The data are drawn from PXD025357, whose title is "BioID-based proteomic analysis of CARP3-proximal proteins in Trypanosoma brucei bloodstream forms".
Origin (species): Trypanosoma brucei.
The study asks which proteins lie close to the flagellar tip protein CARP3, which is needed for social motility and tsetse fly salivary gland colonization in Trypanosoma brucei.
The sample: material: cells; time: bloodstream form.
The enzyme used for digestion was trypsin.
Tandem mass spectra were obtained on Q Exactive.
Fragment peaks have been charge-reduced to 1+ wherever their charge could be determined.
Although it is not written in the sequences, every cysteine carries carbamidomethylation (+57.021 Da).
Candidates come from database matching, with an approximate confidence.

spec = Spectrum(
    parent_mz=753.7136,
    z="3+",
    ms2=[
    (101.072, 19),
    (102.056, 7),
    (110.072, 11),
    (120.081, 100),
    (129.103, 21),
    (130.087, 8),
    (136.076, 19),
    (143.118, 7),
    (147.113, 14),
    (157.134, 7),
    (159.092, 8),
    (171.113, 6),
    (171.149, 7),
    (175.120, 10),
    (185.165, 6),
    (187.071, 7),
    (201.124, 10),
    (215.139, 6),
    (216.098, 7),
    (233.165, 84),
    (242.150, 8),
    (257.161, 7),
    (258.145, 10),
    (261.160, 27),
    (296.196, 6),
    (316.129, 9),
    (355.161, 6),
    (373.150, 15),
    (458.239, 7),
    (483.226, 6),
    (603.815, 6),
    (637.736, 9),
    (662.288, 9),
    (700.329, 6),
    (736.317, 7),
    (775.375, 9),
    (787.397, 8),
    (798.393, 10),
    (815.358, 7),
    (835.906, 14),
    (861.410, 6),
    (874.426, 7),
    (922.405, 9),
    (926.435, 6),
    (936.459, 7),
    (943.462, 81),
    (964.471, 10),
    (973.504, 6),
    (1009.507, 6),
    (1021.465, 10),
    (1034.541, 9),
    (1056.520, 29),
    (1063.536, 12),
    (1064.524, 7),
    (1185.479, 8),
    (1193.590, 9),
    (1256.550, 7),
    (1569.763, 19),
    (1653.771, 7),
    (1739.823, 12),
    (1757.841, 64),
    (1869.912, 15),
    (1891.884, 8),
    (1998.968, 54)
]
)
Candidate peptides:
1. FIAGLSQGYEHIPQEQWQK, high
Formula: C104H151N27O30 | Error: +3.1 ppm | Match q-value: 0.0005 | From protein: TOG domain-containing protein (Tb10.389.0150, Q388R9) | Organism: Trypanosoma brucei | Order not shown by the fragments: G4-L5, S6-E10, H11-I12, P13-E15, Q16-Q18
Identified fragments:
147.113  y1
943.462  y7
1193.590  y9
1757.841  y14
964.471  y16^2+
1998.968  y17
1056.520  y18^2+
261.160  b2
835.906  b15^2+
129.103  y1-H2O
130.087  y1-NH3
257.161  y2-H2O
258.145  y2-NH3
926.435  y7-NH3
1739.823  y14-H2O
1653.771  b15-NH3
233.165  a2
143.118  int. GL-CO
171.113  int. GL
201.124  int. LS
216.098  int. SQ
242.150  int. IAG
355.161  int. PQE
101.072  imm Q
102.056  imm E
110.072  imm H
120.081  imm F
136.076  imm Y
159.092  imm W